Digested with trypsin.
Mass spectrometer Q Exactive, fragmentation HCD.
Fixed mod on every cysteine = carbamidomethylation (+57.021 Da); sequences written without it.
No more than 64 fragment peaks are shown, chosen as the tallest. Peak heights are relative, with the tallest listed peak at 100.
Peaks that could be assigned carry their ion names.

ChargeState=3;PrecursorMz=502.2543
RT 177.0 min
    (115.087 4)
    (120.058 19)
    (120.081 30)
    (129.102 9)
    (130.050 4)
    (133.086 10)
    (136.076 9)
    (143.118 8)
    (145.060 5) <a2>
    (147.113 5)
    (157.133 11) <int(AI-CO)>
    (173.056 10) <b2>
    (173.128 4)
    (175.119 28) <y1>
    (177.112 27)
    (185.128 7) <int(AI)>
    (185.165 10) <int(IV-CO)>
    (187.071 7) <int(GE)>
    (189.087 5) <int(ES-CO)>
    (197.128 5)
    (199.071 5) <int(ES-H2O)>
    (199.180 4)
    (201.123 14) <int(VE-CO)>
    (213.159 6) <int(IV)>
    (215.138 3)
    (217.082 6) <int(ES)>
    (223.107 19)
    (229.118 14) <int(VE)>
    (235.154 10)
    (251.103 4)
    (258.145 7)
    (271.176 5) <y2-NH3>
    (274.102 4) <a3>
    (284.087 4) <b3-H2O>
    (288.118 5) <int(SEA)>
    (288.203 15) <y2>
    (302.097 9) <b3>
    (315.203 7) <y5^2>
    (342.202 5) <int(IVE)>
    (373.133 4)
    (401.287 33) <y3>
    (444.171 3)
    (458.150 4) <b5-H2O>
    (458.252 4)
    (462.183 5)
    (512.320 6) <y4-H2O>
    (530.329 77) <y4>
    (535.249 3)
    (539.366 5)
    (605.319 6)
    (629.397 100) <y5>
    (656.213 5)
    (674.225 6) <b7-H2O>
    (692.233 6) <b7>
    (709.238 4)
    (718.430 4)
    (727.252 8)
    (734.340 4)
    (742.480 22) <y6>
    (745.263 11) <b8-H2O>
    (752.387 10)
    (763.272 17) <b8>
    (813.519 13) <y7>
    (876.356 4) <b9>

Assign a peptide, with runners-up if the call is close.
DGESSSEAIVELIR
ID confidence: 99%